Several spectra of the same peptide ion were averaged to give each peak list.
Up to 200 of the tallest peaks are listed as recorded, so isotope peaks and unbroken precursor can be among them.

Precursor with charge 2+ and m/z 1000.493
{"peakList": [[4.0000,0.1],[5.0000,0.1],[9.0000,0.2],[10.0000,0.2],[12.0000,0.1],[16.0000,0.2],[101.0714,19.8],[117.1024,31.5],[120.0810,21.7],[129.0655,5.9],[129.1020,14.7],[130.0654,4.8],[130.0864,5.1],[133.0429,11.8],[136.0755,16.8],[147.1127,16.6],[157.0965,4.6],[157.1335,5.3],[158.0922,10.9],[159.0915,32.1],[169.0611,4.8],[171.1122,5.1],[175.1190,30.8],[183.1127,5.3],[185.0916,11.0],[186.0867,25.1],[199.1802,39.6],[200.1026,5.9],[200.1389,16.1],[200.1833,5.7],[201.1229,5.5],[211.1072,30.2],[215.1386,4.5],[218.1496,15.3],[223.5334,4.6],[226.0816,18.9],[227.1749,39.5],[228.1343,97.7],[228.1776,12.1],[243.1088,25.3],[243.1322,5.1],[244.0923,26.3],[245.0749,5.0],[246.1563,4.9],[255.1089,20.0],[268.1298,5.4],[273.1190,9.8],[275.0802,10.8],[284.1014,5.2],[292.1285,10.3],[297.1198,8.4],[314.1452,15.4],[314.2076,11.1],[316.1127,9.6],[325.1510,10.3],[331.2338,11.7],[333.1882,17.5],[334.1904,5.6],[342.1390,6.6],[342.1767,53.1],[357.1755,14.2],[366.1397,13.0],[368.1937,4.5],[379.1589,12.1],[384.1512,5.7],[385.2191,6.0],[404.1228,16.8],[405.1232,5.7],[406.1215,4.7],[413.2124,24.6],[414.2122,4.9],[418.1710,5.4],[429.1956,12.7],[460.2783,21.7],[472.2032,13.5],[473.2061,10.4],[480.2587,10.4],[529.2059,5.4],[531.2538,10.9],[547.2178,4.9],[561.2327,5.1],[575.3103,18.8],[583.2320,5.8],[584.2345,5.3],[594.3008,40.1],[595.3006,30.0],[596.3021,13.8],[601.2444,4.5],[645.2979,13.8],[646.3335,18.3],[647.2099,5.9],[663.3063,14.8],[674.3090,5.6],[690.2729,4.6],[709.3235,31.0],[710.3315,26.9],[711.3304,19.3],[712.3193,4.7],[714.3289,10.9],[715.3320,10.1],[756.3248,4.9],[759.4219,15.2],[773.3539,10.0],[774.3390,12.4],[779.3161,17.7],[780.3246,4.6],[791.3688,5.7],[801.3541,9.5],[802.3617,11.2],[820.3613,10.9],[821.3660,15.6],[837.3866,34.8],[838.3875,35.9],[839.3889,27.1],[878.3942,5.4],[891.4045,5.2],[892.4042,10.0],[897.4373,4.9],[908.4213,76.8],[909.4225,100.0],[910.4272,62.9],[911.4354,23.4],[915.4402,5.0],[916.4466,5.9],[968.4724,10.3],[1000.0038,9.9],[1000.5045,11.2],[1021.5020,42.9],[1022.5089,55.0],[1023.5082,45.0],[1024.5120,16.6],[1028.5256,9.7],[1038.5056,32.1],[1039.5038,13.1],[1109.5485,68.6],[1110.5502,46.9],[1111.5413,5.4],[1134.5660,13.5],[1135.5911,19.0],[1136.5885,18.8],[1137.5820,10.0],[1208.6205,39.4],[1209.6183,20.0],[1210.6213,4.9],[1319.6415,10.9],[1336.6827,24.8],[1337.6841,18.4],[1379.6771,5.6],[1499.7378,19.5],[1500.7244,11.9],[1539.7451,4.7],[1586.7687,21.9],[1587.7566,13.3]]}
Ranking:
1. VQNASYQVAAYLAD[Methylthio]EIAK (99%)
PTMs: methylthio (MMTS) blocking on D14
Formula: C88H138N22O29S
Theoretical neutral mass: 1998.9721 Da
Bonds covered: 11 of 17
Order not shown by the fragments: V1-Q2, S5-Y6, V8-A10, Y11-A13
Peak labels: 228.1343 b2, 1022.5089 y9-H2O iso1, 342.1767 b3, 1023.5082 y9-H2O iso2, 1021.5020 y9-H2O, 211.1072 b2-NH3, 413.2124 b4, 460.2783 y4, 255.1089 internal NAS-H2O, 101.0714 immonium Q, 136.0755 immonium Y, 147.1127 y1, 1024.5120 y9-H2O iso3, 200.1389 a2, 314.1452 internal QNA, 218.1496 y2, 663.3063 b6, 129.1020 y1-H2O, 645.2979 b6-H2O, 774.3390 b7-NH3, 379.1589 internal SYQ, 331.2338 y3, 1000.5045 prec^2, 314.2076 y3-NH3, 325.1510 b3-NH3, 968.4724 y8, 773.3539 b7-H2O, 273.1190 internal NAS, 385.2191 a4, 791.3688 b7, 674.3090 y6-H2O, 1379.6771 b13, 201.1229 y2-NH3, 130.0864 y1-NH3, 414.2122 b4 iso1

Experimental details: Biological source: Escherichia coli. Which fragmentation method? HCD.